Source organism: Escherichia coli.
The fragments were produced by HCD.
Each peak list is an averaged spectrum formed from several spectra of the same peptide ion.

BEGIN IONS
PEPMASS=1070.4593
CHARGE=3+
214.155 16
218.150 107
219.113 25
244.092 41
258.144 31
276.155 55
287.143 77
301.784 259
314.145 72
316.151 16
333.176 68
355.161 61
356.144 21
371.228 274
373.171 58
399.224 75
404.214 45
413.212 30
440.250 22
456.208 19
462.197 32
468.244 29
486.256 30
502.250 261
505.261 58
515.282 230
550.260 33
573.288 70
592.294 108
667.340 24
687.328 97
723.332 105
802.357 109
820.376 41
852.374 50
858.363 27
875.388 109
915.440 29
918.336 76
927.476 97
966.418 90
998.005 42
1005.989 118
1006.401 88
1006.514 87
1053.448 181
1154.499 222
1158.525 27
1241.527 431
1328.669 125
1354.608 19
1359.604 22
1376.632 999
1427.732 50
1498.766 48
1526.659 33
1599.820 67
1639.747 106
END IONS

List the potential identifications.
AEFEKVAS[Phospho]QY[Phospho]EKIGDISTSNEMSTADAK
ID confidence: 98%

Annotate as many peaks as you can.
218.150 is y_2 | 333.176 is y_3 | 404.214 is y_4 | 505.261 is y_5 | 592.294 is y_6 | 723.332 is y_7 | 852.374 is y_8 | 966.418 is y_9 | 1053.448 is y_10 | 1154.499 is y_11 | 1241.527 is y_12 | 1354.608 is y_13 | 1526.659 is y_15 | 1639.747 is y_16 | 820.376 is y_16(2+) | 316.151 is y_3-NH3 | 687.328 is b_6-NH3 | 371.228 is int. EKI | 373.171 is int. GDIS | 399.224 is int. IGDI